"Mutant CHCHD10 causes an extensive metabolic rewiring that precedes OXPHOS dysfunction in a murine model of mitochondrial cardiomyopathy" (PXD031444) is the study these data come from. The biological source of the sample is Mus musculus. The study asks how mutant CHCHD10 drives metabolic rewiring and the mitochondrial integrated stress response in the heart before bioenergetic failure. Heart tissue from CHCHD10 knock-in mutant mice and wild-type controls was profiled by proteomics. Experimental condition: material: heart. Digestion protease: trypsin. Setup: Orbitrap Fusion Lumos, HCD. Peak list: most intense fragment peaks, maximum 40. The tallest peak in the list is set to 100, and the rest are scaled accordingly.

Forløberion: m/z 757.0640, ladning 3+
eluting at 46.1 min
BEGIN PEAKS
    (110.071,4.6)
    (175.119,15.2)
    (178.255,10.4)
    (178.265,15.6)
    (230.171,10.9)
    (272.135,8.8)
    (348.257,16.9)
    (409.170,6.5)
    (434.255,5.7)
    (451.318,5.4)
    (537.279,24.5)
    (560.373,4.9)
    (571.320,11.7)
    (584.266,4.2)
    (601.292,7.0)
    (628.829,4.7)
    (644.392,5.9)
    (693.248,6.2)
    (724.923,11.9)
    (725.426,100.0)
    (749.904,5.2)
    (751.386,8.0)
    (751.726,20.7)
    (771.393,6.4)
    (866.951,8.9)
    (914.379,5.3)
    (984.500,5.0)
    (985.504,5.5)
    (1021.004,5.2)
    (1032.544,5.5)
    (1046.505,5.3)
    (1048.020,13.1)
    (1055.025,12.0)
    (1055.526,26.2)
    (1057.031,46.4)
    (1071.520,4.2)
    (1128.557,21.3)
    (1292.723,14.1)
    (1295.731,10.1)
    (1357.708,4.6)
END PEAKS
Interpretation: RDTVEVALEDK[TMTpro]GDNTFR
ID confidence: firm, 99%
PTMs: a TMTpro tag on K11 | Molecular formula: C90[13C]7H158N26[15N]2O34 | Error: +1.4 ppm | Intensity explained: 40% | Bond coverage: 8 of 16 | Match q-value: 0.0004 | Source protein: Filamin-C (Flnc, Q8VHX6) | Organism: Mus musculus | Order not fixed by the main ion series: T3-E5, V6-A7, L8-E9, K11-D13, N14-F16
What each peak is: 1057.03 y16^2, 537.28 y4, 1128.56 b10, 751.73 parent-NH3^3 13C, 175.12 y1, 1048.02 b16^2, 571.32 y7^2, 866.95 b13^2, 272.14 b2, 751.39 parent-NH3^3, 601.29 b5, 771.39 b7, 749.90 y10^2, 628.83 y8^2, 584.27 b5-NH3